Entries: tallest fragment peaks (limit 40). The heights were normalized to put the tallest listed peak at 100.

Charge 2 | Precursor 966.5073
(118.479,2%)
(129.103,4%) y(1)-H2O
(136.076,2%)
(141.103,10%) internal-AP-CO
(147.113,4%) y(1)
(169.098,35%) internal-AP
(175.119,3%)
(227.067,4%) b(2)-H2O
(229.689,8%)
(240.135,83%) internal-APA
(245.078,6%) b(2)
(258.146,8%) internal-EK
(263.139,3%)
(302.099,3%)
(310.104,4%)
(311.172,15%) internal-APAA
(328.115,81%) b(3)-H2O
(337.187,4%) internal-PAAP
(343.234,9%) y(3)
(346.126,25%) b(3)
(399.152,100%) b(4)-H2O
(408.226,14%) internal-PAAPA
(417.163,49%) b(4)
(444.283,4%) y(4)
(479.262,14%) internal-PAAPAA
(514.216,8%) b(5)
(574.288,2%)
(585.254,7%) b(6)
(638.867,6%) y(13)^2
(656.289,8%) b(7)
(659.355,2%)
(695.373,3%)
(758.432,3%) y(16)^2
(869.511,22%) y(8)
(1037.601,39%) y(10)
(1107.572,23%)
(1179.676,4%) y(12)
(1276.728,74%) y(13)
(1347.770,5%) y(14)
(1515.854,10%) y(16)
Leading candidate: (+27.99)-SETAPAAPAAPAPAEKTPVK (85%); or S(+27.99)ETAPAAPAAPAPAEKTPVK (5%)
The doubt is over which residue is modified.
Formula: C85H138N22O29
Calculated monoisotopic mass: 1931.0000 Da
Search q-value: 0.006
Measured neutral mass: 1931.000 Da

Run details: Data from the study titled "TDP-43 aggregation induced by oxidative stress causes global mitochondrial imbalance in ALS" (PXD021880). This one is from Mus musculus. The proteins underwent trypsin digestion. MS used: Q Exactive HF. Fragment peaks have been charge-reduced to 1+ wherever their charge could be determined.